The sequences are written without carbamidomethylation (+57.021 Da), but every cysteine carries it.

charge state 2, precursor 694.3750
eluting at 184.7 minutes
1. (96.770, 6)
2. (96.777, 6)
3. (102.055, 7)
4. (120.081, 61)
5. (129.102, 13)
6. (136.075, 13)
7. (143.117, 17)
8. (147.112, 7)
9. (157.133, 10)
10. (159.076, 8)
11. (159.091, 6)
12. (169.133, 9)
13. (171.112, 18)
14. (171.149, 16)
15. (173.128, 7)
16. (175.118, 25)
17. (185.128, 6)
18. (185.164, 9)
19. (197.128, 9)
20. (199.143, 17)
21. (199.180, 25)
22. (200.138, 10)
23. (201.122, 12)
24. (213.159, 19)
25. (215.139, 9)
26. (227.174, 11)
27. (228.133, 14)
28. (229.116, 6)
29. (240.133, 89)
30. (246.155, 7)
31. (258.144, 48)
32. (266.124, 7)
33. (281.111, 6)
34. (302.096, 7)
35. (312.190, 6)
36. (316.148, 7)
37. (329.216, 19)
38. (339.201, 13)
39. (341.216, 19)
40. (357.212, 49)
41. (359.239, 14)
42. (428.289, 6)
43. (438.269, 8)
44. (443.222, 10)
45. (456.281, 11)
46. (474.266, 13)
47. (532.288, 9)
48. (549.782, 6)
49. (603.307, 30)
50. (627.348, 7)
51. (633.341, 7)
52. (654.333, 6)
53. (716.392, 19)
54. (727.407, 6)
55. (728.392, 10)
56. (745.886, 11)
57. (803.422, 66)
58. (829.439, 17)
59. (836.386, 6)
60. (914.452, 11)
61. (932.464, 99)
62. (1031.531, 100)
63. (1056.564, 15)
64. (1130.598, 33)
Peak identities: 102.055 imm(E), 157.133 int(LA-CO), 159.076 b2, 171.149 int(VV-CO), 173.128 int(TV-CO), 175.118 y1, 185.128 int(LA), 199.143 int(VV), 201.122 int(TV), 229.116 int(VE), 240.133 b3-H2O, 246.155 y2, 258.144 b3, 316.148 int(VES), 329.216 a4, 339.201 b4-H2O, 357.212 b4, 359.239 y3, 438.269 b5-H2O, 456.281 b5, 474.266 y4, 603.307 y5, 716.392 y6, 803.422 y7, 914.452 y8-H2O, 932.464 y8, 1031.531 y9, 1130.598 y10
Sequence: GTVVVESIEDLAR
Est. probability: 99%
Next best: none in contention
Mods: none | Elemental formula: C59H102N16O22 | Monoisotopic mass: 1386.7355 Da | Matched intensity: 64% | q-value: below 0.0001 | Residues whose order the peaks leave open: G1-T2

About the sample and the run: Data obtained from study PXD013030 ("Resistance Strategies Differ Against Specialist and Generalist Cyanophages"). Sample conditions: organism: Synechococcus; treatment: cyanophage infection. The peptides come from proteins digested with trypsin. Tandem mass spectra were obtained on Q Exactive by means of HCD fragmentation.